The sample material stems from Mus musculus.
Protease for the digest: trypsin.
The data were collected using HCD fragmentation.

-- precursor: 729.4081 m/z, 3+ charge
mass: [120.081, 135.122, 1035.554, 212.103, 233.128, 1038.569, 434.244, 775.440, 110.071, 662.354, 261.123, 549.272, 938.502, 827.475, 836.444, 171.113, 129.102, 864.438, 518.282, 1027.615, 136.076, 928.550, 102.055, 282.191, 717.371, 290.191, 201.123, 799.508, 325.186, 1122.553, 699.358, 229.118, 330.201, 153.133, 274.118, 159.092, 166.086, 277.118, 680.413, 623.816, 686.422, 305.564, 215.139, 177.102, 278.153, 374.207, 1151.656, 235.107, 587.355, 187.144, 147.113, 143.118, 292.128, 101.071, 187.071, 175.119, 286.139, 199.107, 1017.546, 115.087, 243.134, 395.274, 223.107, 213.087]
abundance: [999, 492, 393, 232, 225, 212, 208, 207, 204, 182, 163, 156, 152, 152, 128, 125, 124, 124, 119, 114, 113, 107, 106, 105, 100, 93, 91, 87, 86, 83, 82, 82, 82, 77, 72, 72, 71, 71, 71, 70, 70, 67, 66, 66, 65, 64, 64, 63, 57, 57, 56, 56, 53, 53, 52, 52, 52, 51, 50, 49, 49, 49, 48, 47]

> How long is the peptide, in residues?
The peptide is 19 residues long.

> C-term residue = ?
That is lysine (K).

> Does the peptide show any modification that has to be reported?
The answer is yes: a heavy SILAC label on K2 and a heavy SILAC label on K19.

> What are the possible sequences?
FK(+6.02)LGLDFPNLPYLIDGSHK(+6.02)
Chance of being right: 0.99

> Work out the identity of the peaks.
mz,ion
110.071,imm H
120.081,imm F
135.122,y1-H2O
136.076,imm Y
143.118,LG-CO internal
153.133,y1
171.113,LG internal
201.123,LD-CO internal
212.103,PN internal
229.118,LD internal
233.128,PY-CO internal
261.123,PY internal
282.191,b2
286.139,GLD internal
290.191,y2
325.186,PNL internal
374.207,LPY internal
395.274,b3
434.244,y4
518.282,y9 2+
549.272,y5
662.354,y6
680.413,b6
775.440,y7
827.475,b7
938.502,y8
1017.546,b18 2+
1035.554,y9
1038.569,b9
1151.656,b10

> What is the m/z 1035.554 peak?
That's y9 at m/z 1035.554, in other words the last 9 residues (PYLIDGSHK), charge 1+.

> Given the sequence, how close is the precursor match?
The theoretical value, m/z 729.4064, yields a relative error of +2.3 ppm.

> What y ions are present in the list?
y1, y2, y4, y5, y6, y7, y8 and y9.

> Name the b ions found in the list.
b2, b3, b6, b7, b9, b10 and b18.